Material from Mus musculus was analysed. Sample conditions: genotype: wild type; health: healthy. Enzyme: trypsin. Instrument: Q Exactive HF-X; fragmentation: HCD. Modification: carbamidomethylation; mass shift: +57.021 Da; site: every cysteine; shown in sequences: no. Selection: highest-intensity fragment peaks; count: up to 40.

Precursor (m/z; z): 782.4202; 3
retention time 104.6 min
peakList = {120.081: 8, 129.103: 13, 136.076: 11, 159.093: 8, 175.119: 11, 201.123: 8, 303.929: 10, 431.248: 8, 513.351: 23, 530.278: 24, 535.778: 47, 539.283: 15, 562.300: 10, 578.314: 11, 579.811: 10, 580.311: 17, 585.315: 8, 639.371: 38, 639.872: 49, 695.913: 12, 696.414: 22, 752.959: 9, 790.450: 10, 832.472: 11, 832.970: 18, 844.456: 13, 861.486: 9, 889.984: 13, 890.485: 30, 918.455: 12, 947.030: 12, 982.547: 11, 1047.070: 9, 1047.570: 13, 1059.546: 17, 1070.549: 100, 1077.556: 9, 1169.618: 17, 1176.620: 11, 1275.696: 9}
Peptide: EHLSLPLADTVVPEEAQDLIR [strong, 90%]
Mods: none | Formula: C103H169N27O35 | Mass error: +4.8 ppm | Matched intensity: 51% | Bonds covered: 8 of 20 | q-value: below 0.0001 | Protein match: Myotonin-protein kinase (Dmpk, P54265) | Precursor neutral mass: 2344.239 Da | Order taken from the database: E1-L5, P6-L7, D9-T10, P13-E14, E15-I20
Peak identities:
175.119: y1
201.123: LS internal
431.248: b8(2+)
530.278: b10-H2O(2+)
535.778: y9(2+)
539.283: b10(2+)
562.300: b5-H2O
579.811: b11-H2O(2+)
580.311: b5
585.315: y10(2+)
790.450: b7
844.456: y7
861.486: b8
1059.546: b10-H2O
1070.549: y9
1077.556: b10
1169.618: y10
1176.620: b11
1275.696: b12